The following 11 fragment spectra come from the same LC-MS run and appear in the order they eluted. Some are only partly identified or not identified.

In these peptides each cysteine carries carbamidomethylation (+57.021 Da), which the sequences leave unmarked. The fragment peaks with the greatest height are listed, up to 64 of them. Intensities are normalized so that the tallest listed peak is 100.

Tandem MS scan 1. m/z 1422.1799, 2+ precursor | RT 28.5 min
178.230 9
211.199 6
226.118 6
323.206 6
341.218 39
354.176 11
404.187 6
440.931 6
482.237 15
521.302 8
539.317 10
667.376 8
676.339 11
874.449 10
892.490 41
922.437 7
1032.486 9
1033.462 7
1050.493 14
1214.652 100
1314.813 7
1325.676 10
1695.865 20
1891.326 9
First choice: GSGVAQS(ph)PQQQPQQQPPQPQQPTPPK (45%) / GS(ph)GVAQSPQQQPQQQPPQPQQPTPPK (40%)
Labelled peaks for the first candidate: 341.218 y3 | 539.317 y5 | 667.376 y6 | 892.490 y8 | 1214.652 y11 | 1695.865 y15 | 323.206 y3-H2O | 521.302 y5-H2O | 1325.676 y12-NH3 | 354.176 b5-H2O | 482.237 b6-H2O | 922.437 b10-H3PO4 | 1050.493 b11-H3PO4 | 226.118 int. PQ | 676.339 int. PQQQPP

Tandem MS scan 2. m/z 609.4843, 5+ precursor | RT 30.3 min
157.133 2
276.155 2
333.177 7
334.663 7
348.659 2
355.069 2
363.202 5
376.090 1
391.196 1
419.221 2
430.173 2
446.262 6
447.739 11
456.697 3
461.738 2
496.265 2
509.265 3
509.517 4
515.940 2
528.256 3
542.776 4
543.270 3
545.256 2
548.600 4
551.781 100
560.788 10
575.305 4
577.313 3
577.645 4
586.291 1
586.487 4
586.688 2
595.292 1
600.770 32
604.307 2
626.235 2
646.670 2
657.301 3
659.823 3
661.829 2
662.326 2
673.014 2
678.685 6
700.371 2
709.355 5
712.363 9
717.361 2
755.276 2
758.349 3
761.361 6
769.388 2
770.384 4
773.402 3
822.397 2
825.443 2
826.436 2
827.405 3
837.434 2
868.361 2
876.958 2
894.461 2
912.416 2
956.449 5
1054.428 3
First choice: KCSPGS(ph)PTDPNATLSKDEAAVHQDGKPR (45%) / KCS(ph)PGSPTDPNATLSKDEAAVHQDGKPR (35%) / KCSPGSPT(ph)DPNATLSKDEAAVHQDGKPR (5%) / anything else (15%)
Labelled peaks for the first candidate: 700.371 y6 | 837.434 y7 | 419.221 y7(2+) | 604.307 y11(2+) | 661.829 y12(2+) | 769.388 y14(2+) | 678.685 y19(3+) | 717.361 y13-NH3(2+) | 348.659 b7-H3PO4(2+) | 456.697 b9-H3PO4(2+) | 662.326 y12(2+) isotope

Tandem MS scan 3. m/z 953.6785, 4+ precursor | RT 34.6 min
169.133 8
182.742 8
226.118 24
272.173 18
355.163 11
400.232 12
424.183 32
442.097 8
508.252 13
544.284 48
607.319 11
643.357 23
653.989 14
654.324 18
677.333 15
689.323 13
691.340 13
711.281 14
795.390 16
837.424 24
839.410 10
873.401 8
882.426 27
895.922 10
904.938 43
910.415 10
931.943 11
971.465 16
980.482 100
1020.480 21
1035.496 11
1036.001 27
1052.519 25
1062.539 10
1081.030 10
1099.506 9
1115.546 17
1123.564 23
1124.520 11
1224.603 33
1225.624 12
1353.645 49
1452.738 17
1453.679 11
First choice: MTPQES(ph)PPASSSSSQAAQPVSSHVETASQGHVGSQPR (40%) / MT(ph)PQESPPASSSSSQAAQPVSSHVETASQGHVGSQPR (15%) / MTPQESPPASSS(ph)SSQAAQPVSSHVETASQGHVGSQPR (5%) / MTPQESPPAS(ph)SSSSQAAQPVSSHVETASQGHVGSQPR (5%) / anything else (35%)
Labelled peaks for the first candidate: 272.173 y2 | 400.232 y3 | 544.284 y5 | 643.357 y6 | 837.424 y8 | 1052.519 y10 | 1123.564 y11 | 1224.603 y12 | 1353.645 y13 | 677.333 y13(2+) | 1452.738 y14 | 795.390 y15(2+) | 882.426 y17(2+) | 931.943 y18(2+) | 980.482 y19(2+) | 653.989 y19(3+) | 1115.546 y22(2+) | 1035.496 y10-NH3 | 971.465 y19-H2O(2+) | 1036.001 y20-NH3(2+) | 226.118 int. PQ | 355.163 int. PQE | 508.252 int. PVSSH | 607.319 int. PVSSHV | 654.324 y19(3+) isotope

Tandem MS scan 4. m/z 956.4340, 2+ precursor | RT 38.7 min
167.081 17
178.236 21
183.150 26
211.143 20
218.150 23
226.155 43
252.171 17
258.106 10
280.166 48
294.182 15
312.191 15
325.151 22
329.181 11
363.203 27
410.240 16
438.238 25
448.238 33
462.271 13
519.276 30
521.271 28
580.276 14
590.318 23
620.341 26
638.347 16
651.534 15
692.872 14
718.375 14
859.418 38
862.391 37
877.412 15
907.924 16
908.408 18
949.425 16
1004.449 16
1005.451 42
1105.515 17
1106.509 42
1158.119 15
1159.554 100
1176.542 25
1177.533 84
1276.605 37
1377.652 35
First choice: TGS(ph)PLTVATGNDQAATEAK (60%) / TGSPLT(ph)VATGNDQAATEAK (20%) / T(ph)GSPLTVATGNDQAATEAK (10%)
Labelled peaks for the first candidate: 218.150 y2 | 448.238 y4 | 519.276 y5 | 590.318 y6 | 718.375 y7 | 1004.449 y10 | 1105.515 y11 | 1176.542 y12 | 877.412 y17(2+) | 908.408 b9 | 329.181 y3-H2O | 580.276 y12-NH3(2+) | 325.151 b4-H3PO4 | 438.238 b5-H3PO4 | 638.347 b7-H3PO4 | 294.182 int. PLT-H2O | 312.191 int. PLT

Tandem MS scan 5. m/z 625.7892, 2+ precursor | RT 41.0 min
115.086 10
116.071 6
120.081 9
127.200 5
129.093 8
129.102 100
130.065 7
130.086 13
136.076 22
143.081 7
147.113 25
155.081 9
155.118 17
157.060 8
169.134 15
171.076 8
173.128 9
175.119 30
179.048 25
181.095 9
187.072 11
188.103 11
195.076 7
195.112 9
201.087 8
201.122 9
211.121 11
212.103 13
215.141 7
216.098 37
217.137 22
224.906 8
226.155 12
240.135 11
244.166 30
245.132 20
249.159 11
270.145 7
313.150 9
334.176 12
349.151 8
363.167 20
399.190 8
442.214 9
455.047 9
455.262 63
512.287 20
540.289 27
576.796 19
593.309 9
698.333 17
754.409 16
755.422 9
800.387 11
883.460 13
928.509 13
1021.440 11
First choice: SLS(ph)ELADPNPK (70%) / S(ph)LSELADPNPK (25%)
Labelled peaks for the first candidate: 147.113 y1 | 244.166 y2 | 455.262 y4 | 754.409 y7 | 883.460 y8 | 201.122 b2 | 129.102 y1-H2O | 130.086 y1-NH3 | 226.155 y2-H2O | 270.145 b3-H3PO4 | 399.190 b4-H3PO4 | 698.333 b7-H3PO4 | 173.128 a2 | 576.796 precursor-H3PO4(2+)

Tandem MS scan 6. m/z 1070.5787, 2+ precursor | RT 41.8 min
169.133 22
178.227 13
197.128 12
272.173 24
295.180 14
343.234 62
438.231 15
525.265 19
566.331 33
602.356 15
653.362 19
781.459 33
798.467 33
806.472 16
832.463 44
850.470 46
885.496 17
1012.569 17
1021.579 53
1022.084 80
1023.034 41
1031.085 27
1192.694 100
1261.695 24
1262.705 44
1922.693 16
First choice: KSPSGPVKS(ph)PPLSPVGTTPVK (90%)
PTMs: phosphorylation on S9; Formula: C93H159N24O31P; Bond coverage: 7 of 20
Labelled peaks: 343.234 y3 | 602.356 y6 | 798.467 y8 | 885.496 y9 | 1192.694 y12 | 653.362 b7 | 781.459 b8 | 1261.695 y13-H3PO4 | 295.180 b3-H2O | 850.470 b9-H3PO4 | 1021.579 precursor-H3PO4(2+) | 169.133 int. PV-CO | 197.128 int. PV | 438.231 int. PSGPV | 566.331 int. PSGPVK | 1022.084 precursor-H3PO4(2+) isotope

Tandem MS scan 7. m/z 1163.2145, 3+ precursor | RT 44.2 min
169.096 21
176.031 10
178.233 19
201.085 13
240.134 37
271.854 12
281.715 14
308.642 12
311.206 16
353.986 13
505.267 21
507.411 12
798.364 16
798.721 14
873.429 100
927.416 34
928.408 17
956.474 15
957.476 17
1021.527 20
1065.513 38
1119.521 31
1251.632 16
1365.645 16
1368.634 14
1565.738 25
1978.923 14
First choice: AEDGPAKEEPKQADVPAAVTDAAATT(ph)PAAEDAATK (55%) / anything else (45%)
Labelled peaks: 505.267 y5 | 873.429 y9 | 201.085 b2 | 798.364 b8 | 927.416 b9 | 1565.738 b15 | 956.474 y10-H3PO4 | 240.134 int. PAA | 957.476 y10-H3PO4 isotope

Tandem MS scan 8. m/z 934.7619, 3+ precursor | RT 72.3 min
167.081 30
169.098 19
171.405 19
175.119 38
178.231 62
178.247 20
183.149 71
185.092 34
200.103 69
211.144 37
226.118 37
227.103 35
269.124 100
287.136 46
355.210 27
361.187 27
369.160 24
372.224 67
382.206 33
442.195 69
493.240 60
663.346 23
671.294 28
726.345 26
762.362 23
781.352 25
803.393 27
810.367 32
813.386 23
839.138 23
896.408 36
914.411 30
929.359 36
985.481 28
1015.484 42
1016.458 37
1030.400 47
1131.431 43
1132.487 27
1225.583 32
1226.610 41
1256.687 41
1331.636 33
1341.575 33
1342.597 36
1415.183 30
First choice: AQSLPSEQPMGTFSPLTTSDTSS(ph)PQK (30%) / AQSLPSEQPMGTFSPLTTS(ph)DTSSPQK (15%) / AQSLPSEQPMGTFSPLTTSDTS(ph)SPQK (5%) / anything else (50%)
Labelled peaks for the first candidate: 372.224 y3 | 929.359 y8 | 1030.400 y9 | 1341.575 y12 | 671.294 y12(2+) | 200.103 b2 | 287.136 b3 | 269.124 b3-H2O | 382.206 b4-H2O | 442.195 int. PSEQ

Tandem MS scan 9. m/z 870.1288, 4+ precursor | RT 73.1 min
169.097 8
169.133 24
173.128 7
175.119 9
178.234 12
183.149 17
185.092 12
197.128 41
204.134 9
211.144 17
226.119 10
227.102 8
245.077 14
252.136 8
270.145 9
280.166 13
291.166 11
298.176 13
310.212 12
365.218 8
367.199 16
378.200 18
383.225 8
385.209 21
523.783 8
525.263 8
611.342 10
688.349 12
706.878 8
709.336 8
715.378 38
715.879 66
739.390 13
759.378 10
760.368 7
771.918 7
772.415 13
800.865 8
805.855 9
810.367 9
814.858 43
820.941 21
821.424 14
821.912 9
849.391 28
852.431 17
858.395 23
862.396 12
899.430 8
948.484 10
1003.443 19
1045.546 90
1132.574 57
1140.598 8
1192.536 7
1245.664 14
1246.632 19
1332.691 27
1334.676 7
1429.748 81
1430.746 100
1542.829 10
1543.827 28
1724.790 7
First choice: VKAS(ph)PITNDGEDEFVPS(ph)DGLDKDEYAFSSGK (80%) / VKASPIT(ph)NDGEDEFVPS(ph)DGLDKDEYAFSSGK (5%) / anything else (15%)
Labelled peaks for the first candidate: 204.134 y2 | 291.166 y3 | 378.200 y4 | 525.263 y5 | 759.378 y7 | 1003.443 y9 | 1192.536 b11 | 800.865 y15-H3PO4(2+) | 849.391 y16-H3PO4(2+) | 211.144 b2-NH3 | 760.368 b7-NH3
Likely also present: VPLPSLSPTMQAGTIAR, 2+, precursor 869.98. Ions: 175.119 y1 | 197.128 b2 | 310.212 b3 | 1045.546 y10 | 1245.664 y12 | 1332.691 y13 | 1429.748 y14 | 1542.829 y15

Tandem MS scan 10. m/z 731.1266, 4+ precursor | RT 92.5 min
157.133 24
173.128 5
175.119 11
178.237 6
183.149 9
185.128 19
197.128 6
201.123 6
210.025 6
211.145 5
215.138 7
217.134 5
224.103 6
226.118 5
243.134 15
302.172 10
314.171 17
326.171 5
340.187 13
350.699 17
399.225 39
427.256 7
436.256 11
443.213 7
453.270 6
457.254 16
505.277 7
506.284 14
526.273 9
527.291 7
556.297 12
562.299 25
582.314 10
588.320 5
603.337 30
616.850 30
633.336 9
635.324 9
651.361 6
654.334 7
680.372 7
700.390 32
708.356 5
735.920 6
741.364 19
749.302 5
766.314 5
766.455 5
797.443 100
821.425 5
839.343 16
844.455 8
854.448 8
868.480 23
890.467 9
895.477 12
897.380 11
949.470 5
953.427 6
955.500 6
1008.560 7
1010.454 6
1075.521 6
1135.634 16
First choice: ALELEPLELEGSLAGS(ph)PPGLAPPPPPHR (90%) / ALELEPLELEGS(ph)LAGSPPGLAPPPPPHR (5%)
PTMs: phosphorylation on S16; Formula: C129H206N33O42P; Bond coverage: 14 of 27
Labelled peaks for the first candidate: 175.119 y1 | 506.284 y4 | 603.337 y5 | 302.172 y5(2+) | 700.390 y6 | 350.699 y6(2+) | 797.443 y7 | 399.225 y7(2+) | 868.480 y8 | 1135.634 y11 | 616.850 y12(2+) | 185.128 b2 | 314.171 b3 | 427.256 b4 | 556.297 b5 | 895.477 b8 | 1008.560 b9 | 651.361 y13-H3PO4(2+) | 157.133 a2 | 173.128 int. SL-CO | 183.149 int. PL-CO | 201.123 int. SL | 211.145 int. PL | 215.138 int. LE-CO | 243.134 int. LE | 340.187 int. LEP | 436.256 int. PPGLA | 453.270 int. LEPL | 582.314 int. PLELE

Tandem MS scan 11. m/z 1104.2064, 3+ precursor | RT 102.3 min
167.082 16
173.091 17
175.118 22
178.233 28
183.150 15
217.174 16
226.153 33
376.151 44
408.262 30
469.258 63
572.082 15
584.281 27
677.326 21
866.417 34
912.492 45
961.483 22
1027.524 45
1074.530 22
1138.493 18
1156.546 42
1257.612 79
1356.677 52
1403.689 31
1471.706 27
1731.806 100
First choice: LPKS(ph)PPYTAFLGNLPYDVTEDSIKDFFR (80%) / LPKSPPYT(ph)AFLGNLPYDVTEDSIKDFFR (5%) / anything else (15%)
Labelled peaks for the first candidate: 175.118 y1 | 469.258 y3 | 584.281 y4 | 912.492 y7 | 1027.524 y8 | 1156.546 y9 | 1257.612 y10 | 1356.677 y11 | 1471.706 y12 | 1731.806 y14 | 866.417 y14(2+) | 408.262 b4-H3PO4 | 183.150 a2 | 173.091 int. TA | 226.153 int. PK | 376.151 int. PYD | 677.326 int. PPYTAF

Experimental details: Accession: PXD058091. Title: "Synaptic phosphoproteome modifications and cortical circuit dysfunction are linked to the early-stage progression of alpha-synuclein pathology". The sample is from Mus musculus. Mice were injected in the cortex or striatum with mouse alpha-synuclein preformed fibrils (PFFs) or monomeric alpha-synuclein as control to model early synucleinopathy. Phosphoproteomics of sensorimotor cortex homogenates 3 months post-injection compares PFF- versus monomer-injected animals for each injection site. The sample: strain: C57; material: sensorimotor cortex homogenate; treatment: alpha-synuclein preformed fibrils; time: 3 months post-injection; extract: phosphopeptide enrichment (PolyMAC). Proteins were digested with trypsin. These are HCD spectra acquired on Orbitrap Fusion Lumos.